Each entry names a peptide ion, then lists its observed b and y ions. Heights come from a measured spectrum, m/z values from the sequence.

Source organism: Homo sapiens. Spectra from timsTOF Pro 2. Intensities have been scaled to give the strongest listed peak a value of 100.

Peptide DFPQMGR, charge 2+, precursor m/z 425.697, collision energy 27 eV
232.140 16 y2
263.103 11 b2
360.155 10 b3
363.181 31 y3
491.239 45 y4
588.292 100 y5

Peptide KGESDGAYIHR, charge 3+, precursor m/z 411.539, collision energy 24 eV
294.666 54 y4^2
312.178 100 y2
315.166 43 b3
330.185 52 y5^2
358.696 60 y6^2
402.198 47 b4
416.209 32 y7^2
425.262 89 y3
459.725 50 y8^2
517.225 56 b5
552.757 48 y10^2
574.247 81 b6
588.325 63 y4
645.284 25 b7
659.362 23 y5
716.384 79 y6
808.347 51 b8
831.411 27 y7
918.443 21 y8
921.431 21 b9

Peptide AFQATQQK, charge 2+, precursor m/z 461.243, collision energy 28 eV
219.113 29 b2
275.171 15 y2
347.171 22 b3
403.230 21 y3
418.208 5 b4
504.278 95 y4
575.315 100 y5
703.373 70 y6
850.442 15 y7